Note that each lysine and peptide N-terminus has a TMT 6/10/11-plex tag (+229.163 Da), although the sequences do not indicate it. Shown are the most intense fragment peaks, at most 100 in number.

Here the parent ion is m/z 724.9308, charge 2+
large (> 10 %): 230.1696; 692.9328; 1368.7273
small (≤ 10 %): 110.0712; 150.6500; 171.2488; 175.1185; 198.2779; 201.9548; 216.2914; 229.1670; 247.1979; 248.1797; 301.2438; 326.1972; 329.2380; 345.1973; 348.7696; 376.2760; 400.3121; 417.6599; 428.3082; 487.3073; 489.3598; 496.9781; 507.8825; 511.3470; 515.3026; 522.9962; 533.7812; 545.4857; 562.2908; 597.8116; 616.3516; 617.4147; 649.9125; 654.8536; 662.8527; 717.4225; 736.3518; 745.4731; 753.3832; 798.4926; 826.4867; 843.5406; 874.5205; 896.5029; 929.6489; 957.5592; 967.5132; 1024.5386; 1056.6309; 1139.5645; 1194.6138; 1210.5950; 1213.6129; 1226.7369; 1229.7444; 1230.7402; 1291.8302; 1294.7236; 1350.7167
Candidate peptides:
#1 VVM[+15.9949]EQQLK	fairly confident
Mods: oxidation on M3
Monoisotopic mass: 1447.8474 Da
Explained intensity: 29%
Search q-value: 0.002
Protein: Inositol polyphosphate-5-phosphatase F (INPP5F, A0A8I3P4E4)
Location: 489-496
Protein's organism: Canis lupus
What each peak is:
- p-CH4SO++, 692.9328
- whole tag, 230.1696
- y1, 376.2760
- y7-CH4SO, 1056.6309
- b1, 329.2380
- a2, 400.3121
- y2, 489.3598
- y6-CH4SO, 957.5592
- b2, 428.3082
- a1, 301.2438
- y5, 874.5205
- b6-CH4SO, 896.5029
- y4, 745.4731
- y3, 617.4147
- b3-CH4SO, 511.3470

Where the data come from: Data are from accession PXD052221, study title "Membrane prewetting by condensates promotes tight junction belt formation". Material from Canis lupus familiaris was analysed. Experimental condition: strain: MDCK-II. The protease here was trypsin. The measurements were made on Orbitrap Fusion Lumos.